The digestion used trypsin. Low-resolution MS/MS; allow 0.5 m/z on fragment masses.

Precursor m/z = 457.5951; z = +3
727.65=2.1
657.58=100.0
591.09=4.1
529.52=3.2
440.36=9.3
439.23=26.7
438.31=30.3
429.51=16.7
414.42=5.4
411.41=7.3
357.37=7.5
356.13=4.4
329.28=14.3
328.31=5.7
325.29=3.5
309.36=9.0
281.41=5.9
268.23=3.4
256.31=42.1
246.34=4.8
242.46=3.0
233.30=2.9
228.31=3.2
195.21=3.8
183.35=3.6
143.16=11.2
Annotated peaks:
y(5) 657.58
b(3)-NH3 268.23
b(4)-NH3 325.29
b(3)++ or y(2)-H2O++ 143.16
b(7)++ or y(5)++ 329.28
Sequences that fit:
1. NAVGDSLGILQRK [75%]
Observed mass: 1369.763 Da